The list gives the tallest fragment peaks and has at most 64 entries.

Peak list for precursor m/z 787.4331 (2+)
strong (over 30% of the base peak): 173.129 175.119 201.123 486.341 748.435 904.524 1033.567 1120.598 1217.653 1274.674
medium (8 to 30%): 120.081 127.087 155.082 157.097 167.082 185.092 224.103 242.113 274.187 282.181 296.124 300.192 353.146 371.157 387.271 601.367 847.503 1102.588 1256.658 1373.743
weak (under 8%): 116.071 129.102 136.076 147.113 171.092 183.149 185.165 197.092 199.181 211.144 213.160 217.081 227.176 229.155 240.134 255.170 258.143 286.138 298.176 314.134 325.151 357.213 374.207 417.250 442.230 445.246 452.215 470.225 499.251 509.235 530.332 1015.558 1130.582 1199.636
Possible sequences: {"SLVGPSEGVFDVLVR": "99%"}
Molecular formula: C71H116N18O22
Theoretical neutral mass: 1572.8512 Da
Precursor error: +0.3 ppm
Matched intensity: 89%
Bonds covered: 13 of 14
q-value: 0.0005
Residues whose order the peaks leave open: S1-L2
Peak assignments: 201.12 (b2); 173.13 (a2); 904.52 (y8); 1274.67 (y12); 1217.65 (y11); 748.44 (y6); 486.34 (y4); 1120.60 (y10); 1033.57 (y9); 175.12 (y1); 127.09 (internal GP-CO); 847.50 (y7); 155.08 (internal GP); 601.37 (y5); 185.09 (internal PS); 387.27 (y3); 371.16 (internal GPSE); 1373.74 (y13); 157.10 (internal VG); 242.11 (internal GPS); 120.08 (imm(F)); 224.10 (internal GPS-H2O); 282.18 (b3-H2O); 274.19 (y2); 1256.66 (y12-H2O); 296.12 (internal PSE-H2O); 167.08 (internal PS-H2O); 1102.59 (y10-H2O); 300.19 (b3); 314.13 (internal PSE); 1015.56 (y9-H2O); 470.23 (internal PSEGV); 1199.64 (y11-H2O); 357.21 (b4); 129.10 (internal VG-CO); 213.16 (internal LV); 185.17 (internal LV-CO); 217.08 (internal SE); 286.14 (internal EGV)

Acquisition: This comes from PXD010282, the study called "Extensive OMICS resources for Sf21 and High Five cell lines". The study's record names Spodoptera frugiperda and Trichoplusia ni. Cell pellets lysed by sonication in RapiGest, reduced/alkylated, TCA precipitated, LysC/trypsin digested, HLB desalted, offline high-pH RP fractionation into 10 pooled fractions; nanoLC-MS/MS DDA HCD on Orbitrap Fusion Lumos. Recorded for this sample: strain: Sf21; material: cells; extract: tryptic peptides, high pH reversed-phase prefractionated; method: MaxQuant Andromeda peak list, HCD FTMS. Proteins were proteolysed with trypsin. The peak lists were processed by MaxQuant, which moves fragments of known charge to their 1+ m/z.